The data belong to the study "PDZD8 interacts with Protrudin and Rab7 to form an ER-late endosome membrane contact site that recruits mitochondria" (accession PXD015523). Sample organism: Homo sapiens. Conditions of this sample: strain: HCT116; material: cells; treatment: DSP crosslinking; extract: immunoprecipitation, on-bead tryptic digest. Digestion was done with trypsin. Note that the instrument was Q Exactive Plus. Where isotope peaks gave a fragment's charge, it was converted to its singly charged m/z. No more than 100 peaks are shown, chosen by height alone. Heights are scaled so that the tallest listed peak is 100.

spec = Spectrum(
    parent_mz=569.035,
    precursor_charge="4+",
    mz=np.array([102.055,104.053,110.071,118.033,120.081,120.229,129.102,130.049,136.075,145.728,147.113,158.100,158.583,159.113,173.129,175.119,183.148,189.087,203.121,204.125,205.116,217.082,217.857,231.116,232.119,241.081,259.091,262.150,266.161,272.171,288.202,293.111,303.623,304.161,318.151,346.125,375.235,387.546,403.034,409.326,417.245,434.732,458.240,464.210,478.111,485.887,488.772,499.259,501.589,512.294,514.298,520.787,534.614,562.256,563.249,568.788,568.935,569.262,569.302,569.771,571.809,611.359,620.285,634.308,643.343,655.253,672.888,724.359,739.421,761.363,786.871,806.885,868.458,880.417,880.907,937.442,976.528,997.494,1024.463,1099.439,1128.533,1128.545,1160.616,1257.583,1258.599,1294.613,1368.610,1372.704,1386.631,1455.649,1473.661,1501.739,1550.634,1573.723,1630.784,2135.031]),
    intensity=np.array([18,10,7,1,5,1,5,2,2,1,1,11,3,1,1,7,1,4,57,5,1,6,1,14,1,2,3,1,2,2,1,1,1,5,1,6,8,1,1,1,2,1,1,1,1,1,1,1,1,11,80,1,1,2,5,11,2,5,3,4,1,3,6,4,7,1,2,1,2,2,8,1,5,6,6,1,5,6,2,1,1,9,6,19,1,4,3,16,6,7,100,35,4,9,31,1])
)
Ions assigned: 175.119 [y1]; 304.161 [y2]; 417.245 [y3]; 514.298 [y4]; 643.343 [y5]; 266.161 [b2]; 976.528 [b8]; 488.772 [b8 2+]; 1160.616 [b10]; 387.546 [b10 3+]; 1372.704 [b12]; 458.240 [b12 3+]; 1501.739 [b13]; 1630.784 [b14]; 880.417 [b15 2+]; 571.809 [b10-H2O 2+]; 806.885 [b14-H2O 2+]; 655.253 [int(PSPDEE)]; 102.055 [imm. E]; 110.071 [imm. H]; 120.081 [imm. F]
Peptide call: HKELFALHPSPDEEEPIER
Est. probability: 0.98
Could also be: nothing close
Calculated mass: 2272.1124 Da; Bonds covered: 10 of 18; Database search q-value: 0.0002; Protein: Dedicator of cytokinesis protein 7 (DOCK7, Q96N67); Position in protein: 232-250; Neutral mass: 2272.111 Da; Residues whose order the peaks leave open: H1-K2, E3-H8, P9-S10, P11-D12